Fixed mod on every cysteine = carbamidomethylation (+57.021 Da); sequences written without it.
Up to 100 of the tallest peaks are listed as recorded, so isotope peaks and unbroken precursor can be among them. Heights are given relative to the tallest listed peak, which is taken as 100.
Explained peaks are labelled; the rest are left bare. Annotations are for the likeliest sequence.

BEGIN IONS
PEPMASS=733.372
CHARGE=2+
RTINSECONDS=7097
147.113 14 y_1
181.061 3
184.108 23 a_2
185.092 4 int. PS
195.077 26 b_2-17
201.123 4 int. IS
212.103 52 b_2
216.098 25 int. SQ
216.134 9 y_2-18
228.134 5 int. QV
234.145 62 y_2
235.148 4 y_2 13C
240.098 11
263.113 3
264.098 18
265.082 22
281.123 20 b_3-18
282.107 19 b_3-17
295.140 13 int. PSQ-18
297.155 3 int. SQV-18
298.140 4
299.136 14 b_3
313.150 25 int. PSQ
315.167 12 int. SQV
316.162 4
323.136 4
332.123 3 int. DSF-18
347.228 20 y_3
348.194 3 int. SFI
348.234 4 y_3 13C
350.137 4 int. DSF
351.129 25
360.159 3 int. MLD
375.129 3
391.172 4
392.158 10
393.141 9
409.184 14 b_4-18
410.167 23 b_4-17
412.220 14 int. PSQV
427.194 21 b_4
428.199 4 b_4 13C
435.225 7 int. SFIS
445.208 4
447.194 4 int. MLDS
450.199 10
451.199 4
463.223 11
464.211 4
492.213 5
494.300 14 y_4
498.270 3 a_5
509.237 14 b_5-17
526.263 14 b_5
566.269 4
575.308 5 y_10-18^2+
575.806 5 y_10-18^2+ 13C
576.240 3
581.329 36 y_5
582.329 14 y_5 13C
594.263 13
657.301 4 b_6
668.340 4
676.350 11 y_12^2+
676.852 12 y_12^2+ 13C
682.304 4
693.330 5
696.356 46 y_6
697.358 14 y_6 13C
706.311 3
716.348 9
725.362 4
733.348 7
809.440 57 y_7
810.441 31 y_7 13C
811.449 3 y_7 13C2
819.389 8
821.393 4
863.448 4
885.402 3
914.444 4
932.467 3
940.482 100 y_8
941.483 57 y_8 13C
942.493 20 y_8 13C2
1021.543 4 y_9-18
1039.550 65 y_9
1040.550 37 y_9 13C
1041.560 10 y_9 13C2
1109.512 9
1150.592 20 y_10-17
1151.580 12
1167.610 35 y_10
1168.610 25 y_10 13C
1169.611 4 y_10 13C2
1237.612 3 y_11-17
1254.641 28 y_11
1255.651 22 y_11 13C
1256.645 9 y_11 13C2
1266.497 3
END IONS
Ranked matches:
1. NPSQVMLDSFISK - 0.99
Chemical formula: C64H104N16O21S | Calculated monoisotopic mass: 1464.7283 Da | Cleavages seen: 12 of 12 | Source protein: Threonine ammonia-lyase (ilvA, Q6MP14) | Location: 236-248

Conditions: Sample conditions: organism: Bdellovibrio bacteriovorus; material: cells; extract: whole cell extract; method: Q Exactive, HCD, 120 min gradient. Digest: trypsin. The fragments were produced by HCD.